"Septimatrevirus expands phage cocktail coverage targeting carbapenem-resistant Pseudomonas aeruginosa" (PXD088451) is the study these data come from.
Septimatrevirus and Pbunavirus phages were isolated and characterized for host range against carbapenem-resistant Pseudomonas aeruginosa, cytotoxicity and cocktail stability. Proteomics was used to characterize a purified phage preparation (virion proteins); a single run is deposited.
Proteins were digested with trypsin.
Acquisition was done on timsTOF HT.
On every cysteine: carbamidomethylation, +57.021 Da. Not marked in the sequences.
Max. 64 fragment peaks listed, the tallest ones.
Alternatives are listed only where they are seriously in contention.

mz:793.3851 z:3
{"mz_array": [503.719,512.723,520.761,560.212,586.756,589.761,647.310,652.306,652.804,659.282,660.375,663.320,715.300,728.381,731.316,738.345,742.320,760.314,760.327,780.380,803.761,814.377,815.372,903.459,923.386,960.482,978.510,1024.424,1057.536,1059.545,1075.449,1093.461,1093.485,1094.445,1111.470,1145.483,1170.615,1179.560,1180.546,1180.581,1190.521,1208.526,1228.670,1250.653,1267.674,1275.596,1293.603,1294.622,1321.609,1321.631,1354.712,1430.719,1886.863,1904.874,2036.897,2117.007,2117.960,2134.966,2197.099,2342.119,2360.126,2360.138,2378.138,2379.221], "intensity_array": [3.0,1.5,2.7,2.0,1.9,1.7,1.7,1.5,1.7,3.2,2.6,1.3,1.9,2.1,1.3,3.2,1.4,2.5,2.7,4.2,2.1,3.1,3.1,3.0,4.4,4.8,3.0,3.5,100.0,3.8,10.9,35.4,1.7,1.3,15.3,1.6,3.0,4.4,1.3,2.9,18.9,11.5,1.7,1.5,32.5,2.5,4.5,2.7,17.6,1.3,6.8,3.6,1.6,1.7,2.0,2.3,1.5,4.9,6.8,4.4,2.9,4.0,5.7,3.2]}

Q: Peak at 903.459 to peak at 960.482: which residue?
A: A difference of 57.023 is observed; it matches glycine (G), residue mass 57.021.

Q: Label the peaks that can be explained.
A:
y6+ 660.375
y8+ +NE 903.459
y9+ +G 960.482
y10+ +P 1057.536
y11+ +L 1170.615
y12+ +P 1267.674
y13+ +S 1354.712
y14++ +T 728.381
b5+ 560.212
b6+ +V 659.282
b7+ +T 760.327
b8+ +Y 923.386
b9++ +T 512.723
b10+ +S 1111.470
b11+ +P 1208.526
b12+ +L 1321.609
b14++ +PG 738.345
b18+ 1904.874
b20+ +MV 2134.966
y10-NH3++ 520.761
y12-NH3+ 1250.653
b7-H2O+ 742.320
b9-H2O++ 503.719
b10-H2O+ 1093.461
b10-NH3+ 1094.445
b11-H2O+ 1190.521
b12-H2O++ 652.306
b18-H2O+ 1886.863
b20-NH3+ 2117.960
parent+ 2378.138
b12-H2O++ M+1 652.804

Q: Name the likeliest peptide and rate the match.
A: N[Deamidated]GSHYVTYTSPLPGNESVMVPK [highly likely]

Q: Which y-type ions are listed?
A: y6, y8, y9, y10, y11, y12, y13 and y14.

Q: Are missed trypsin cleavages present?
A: There are none.